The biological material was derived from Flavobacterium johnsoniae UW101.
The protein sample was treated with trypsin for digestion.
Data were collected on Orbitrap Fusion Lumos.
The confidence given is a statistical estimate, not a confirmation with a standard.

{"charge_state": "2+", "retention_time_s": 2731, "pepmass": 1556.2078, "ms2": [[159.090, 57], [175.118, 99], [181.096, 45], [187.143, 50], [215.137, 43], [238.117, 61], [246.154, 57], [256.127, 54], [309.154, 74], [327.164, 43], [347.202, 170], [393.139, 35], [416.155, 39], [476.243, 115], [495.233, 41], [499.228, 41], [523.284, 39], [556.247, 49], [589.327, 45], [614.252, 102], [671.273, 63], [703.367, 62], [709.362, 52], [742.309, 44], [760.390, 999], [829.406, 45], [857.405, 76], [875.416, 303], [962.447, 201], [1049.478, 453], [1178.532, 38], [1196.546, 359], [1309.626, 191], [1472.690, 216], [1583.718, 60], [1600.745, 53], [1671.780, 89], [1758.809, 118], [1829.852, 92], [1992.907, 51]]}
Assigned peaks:
  175.118 y1
  246.154 y2
  347.202 y3
  476.243 y4
  589.327 y5
  703.367 y6
  760.390 y7
  875.416 y8
  962.447 y9
  1049.478 y10
  1196.546 y11
  1309.626 y12
  1472.690 y13
  1600.745 y14
  1671.780 y15
  1758.809 y16
  1829.852 y17
  1992.907 y18
  215.137 b2
  857.405 y8-H2O
  1178.532 y11-H2O
  1583.718 y14-NH3
  523.284 b6-H2O
  709.362 b7-H2O
  187.143 a2
  238.117 int. GPT-H2O
  256.127 int. GPT
  327.164 int. AGPT
  393.139 int. NDY
  416.155 int. WND
  499.228 int. PTWN
  614.252 int. PTWND
  159.090 imm W
Putative peptide: TLAGPTWNDYYASAQYLFSSN[Deamidated]GNIETAR
Estimated confidence: 0.99
PTMs: deamidation on N21; Calculated monoisotopic mass: 3110.4258 Da; Explained intensity: 93%; Protein's organism: Flavobacterium johnsoniae; Measured neutral mass: 3110.401 Da